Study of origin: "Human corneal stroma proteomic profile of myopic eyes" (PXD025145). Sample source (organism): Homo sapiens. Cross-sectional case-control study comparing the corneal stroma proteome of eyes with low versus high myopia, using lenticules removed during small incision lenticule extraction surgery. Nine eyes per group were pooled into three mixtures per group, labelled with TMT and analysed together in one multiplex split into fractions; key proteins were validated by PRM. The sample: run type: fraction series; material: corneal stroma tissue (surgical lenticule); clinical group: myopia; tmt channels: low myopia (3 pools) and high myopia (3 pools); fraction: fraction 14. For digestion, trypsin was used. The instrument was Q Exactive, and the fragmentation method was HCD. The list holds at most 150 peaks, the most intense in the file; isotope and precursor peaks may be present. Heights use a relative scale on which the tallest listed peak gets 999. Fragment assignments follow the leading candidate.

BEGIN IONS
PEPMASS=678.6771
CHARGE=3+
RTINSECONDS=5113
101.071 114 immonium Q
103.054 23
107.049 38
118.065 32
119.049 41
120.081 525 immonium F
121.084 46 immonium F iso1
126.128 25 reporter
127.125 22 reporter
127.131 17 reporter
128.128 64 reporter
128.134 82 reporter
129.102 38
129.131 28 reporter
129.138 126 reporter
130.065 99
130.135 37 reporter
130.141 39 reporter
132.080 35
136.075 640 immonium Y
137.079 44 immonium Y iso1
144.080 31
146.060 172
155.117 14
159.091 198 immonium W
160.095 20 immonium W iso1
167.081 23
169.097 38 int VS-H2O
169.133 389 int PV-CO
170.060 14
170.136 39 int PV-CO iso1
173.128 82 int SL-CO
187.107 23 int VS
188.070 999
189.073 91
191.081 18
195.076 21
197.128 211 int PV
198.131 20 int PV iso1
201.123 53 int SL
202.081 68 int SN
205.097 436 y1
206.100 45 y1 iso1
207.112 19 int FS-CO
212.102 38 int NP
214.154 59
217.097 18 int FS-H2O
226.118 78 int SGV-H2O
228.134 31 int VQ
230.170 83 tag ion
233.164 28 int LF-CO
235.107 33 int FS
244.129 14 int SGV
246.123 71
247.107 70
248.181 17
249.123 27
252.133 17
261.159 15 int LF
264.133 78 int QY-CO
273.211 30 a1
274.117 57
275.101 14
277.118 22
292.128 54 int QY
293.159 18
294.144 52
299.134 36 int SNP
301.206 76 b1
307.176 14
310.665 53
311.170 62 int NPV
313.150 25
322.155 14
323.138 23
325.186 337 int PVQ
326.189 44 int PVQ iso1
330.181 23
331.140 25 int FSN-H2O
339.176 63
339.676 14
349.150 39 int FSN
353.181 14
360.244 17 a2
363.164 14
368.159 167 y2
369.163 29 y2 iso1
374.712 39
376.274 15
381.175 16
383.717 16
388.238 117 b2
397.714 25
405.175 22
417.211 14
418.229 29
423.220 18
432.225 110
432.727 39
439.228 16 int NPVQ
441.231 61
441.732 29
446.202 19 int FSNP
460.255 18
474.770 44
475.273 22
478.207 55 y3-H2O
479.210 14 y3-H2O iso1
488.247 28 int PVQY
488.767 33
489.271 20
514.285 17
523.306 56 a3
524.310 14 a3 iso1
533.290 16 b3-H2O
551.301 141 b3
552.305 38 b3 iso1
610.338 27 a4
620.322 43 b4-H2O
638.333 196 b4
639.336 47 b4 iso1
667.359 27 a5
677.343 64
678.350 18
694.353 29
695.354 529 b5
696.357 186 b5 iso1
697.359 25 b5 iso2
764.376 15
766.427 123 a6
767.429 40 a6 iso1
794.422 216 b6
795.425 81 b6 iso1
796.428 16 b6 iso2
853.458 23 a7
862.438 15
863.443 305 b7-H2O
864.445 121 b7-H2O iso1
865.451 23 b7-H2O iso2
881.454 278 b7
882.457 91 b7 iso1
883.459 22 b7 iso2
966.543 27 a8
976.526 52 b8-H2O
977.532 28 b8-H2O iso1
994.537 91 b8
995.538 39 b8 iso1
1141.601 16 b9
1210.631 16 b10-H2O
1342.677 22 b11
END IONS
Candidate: (tmt)-ASYSGVSLFSNPVQYW (very high)
Formula: C93[13C]4H137N20[15N]O27
Precursor mass error: -0.1 ppm
Bonds covered: 12 of 15
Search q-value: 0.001
Protein match: Decorin (DCN, P07585)
Protein positions: 322-337
Order taken from the database: S10-N11, P12-Q14